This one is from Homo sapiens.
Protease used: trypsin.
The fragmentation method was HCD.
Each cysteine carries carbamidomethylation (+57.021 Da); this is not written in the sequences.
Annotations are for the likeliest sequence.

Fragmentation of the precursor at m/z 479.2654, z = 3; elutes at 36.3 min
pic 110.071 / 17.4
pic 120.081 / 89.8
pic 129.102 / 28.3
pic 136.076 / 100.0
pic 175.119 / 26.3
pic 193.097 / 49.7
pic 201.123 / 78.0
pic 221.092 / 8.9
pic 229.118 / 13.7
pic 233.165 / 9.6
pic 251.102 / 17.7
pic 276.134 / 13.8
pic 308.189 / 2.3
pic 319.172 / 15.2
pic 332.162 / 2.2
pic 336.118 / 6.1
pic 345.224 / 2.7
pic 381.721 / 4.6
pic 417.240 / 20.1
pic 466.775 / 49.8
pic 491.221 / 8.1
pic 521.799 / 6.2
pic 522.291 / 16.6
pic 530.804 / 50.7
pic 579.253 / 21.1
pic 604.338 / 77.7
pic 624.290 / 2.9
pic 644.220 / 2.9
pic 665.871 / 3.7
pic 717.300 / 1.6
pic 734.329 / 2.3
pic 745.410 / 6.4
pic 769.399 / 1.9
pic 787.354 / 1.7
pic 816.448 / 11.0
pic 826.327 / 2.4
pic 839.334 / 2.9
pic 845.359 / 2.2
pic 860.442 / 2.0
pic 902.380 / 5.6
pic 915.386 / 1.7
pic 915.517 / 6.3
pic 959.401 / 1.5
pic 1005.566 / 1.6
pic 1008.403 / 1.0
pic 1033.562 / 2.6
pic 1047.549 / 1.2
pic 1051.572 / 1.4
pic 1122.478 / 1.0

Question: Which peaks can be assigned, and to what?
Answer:
175.12,y_1 +R
345.22,y_3 +VA
308.19,y_5^2 +NR
381.72,y_6^2 +F
417.24,y_7^2 +A
466.78,y_8^2 +V
530.80,y_9^2 +Q
604.34,y_10^2 +F
229.12,b_2 +DL
745.41,y_6-NH3
816.45,y_7-NH3
915.52,y_8-NH3
522.29,y_9-NH3^2
201.12,a_2
276.13,int(FQ)
120.08,F immonium

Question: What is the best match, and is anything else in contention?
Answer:
- DLFQVAFNRVAR: confident

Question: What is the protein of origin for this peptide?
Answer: Cytoplasmic dynein 1 heavy chain 1 (DYNC1H1, Q14204), residues 3862 to 3873.

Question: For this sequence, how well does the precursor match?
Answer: Compared with the calculated m/z (479.2650), the error amounts to +0.8 ppm.